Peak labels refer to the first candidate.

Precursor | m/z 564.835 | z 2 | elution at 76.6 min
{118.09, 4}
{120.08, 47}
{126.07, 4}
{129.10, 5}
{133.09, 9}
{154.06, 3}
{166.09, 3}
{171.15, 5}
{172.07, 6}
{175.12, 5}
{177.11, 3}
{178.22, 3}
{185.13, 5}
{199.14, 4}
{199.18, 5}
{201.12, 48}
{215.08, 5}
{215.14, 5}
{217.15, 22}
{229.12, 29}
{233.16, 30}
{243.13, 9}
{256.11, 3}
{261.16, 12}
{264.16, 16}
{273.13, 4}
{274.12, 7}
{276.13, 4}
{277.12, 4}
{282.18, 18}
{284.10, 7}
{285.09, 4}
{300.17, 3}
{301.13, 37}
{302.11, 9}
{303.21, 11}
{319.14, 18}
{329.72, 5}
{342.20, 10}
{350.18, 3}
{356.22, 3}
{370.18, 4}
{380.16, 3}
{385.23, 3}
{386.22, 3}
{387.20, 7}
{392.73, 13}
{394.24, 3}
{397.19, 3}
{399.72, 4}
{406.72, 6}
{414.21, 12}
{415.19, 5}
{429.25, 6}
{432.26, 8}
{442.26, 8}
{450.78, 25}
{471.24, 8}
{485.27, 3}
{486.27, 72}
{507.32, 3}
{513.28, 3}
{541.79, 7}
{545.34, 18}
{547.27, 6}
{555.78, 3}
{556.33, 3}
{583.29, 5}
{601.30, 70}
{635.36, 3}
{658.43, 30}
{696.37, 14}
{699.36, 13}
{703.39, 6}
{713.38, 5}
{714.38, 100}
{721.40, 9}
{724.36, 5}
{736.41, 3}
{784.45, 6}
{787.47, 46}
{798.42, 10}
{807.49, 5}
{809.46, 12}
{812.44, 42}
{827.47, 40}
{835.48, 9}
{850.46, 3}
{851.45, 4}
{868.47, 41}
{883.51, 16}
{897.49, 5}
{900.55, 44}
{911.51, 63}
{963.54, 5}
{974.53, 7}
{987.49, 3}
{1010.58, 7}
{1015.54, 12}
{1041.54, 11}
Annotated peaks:
175.12	y1 +R
303.21	y2 +K
432.26	y3 +E
545.34	y4 +L
658.43	y5 +L
329.72	y5^2
787.47	y6 +E
394.24	y6^2
900.55	y7 +L
450.78	y7^2
507.32	y8^2 +I
229.12	b2 +DI
342.20	b3 +L
471.24	b4 +E
385.23	y6-H2O^2
442.26	y7-NH3^2
201.12	a2
356.22	int(ILE)
Leading candidate: DILELLEKR
Reliability: firm
Other contenders: none
Modifications: none
Calculated monoisotopic mass: 1127.6550 Da
Intensity explained: 23%
Bonds covered: 8 of 8
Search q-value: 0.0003
From protein: Origin recognition complex subunit 4 (ORC4, O43929)
Residues: 197-205
Organism: Homo sapiens
Measured neutral mass: 1127.655 Da
Order taken from the database: none
Another precursor seems to contribute: IFFTRAVQF, charge 2, m/z 564.81; its peaks: y1 166.09, b2 261.16, y6 721.40, b6 736.41, b7 835.48, y7 868.47, b8 963.54, y8 1015.54

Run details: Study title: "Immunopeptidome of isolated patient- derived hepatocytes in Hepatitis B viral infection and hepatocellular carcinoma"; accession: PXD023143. Species of origin: Homo sapiens. Recorded for this sample: extract: HLA-I bound peptides (immunoprecipitation). Protease: none. Fragmentation by HCD; spectra measured on Orbitrap Fusion Lumos.